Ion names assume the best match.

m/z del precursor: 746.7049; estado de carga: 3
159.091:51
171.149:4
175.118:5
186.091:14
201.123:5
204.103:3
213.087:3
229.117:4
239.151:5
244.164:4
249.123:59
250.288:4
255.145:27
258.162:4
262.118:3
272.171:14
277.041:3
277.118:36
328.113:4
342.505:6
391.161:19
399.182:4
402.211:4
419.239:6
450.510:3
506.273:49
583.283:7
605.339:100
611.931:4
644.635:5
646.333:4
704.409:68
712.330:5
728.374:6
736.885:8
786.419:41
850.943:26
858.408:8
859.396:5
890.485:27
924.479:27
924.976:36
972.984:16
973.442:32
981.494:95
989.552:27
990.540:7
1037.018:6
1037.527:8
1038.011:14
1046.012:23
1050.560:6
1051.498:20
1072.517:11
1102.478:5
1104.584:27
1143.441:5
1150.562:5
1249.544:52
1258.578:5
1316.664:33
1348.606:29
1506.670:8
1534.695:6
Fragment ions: 175.118: y1 +R, 272.171: y2 +P, 419.239: y3 +F, 506.273: y4 +S, 605.339: y5 +V, 704.409: y6 +V, 890.485: y7 +W, 989.552: y8 +V, 1104.584: y9 +D, 1316.664: y11 +PD, 736.885: y12++ +R, 786.419: y13++ +V, 850.943: y14++ +E, 924.479: y15++ +F, 981.494: y16++ +N, 1046.012: y17++ +E, 277.118: b2 +FE, 391.161: b3 +N, 1249.544: b10, 1348.606: b11 +V, 1534.695: b12 +W, 255.145: y2-NH3, 402.211: y3-NH3, 728.374: y12-NH3++, 972.984: y16-NH3++, 1037.018: y17-H2O++, 858.408: b14-NH3++, 249.123: a2, 201.123: internal EV-CO, 213.087: internal PD, 229.117: internal EV, 262.118: internal NF, 328.113: internal PDD, 712.330: internal PDDVWV, 159.091: imm W, 924.976: y15++ iso1, 1037.527: y17-H2O++ iso1
Call: FENFEVRPDDVWVVSFPR (confident)
Molecular formula: C105H148N26O29
Precursor error: +1.0 ppm
Share of listed intensity explained: 83%
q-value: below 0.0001
From protein: Sulfotransferase domain-containing protein (MEDL_15578, A0A8S3R715)
Taxon: Mytilus edulis
Precursor neutral mass: 2237.093 Da
Order not shown by the fragments: P8-D9

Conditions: The material is from Mytilus edulis. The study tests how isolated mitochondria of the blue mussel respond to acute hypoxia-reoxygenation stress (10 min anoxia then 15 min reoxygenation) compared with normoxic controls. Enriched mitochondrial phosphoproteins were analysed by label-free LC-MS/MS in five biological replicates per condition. Sample details: material: digestive gland mitochondria; extract: phosphoprotein enrichment; treatment: normoxic control. The enzyme used for digestion was trypsin. Instrument = Q Exactive.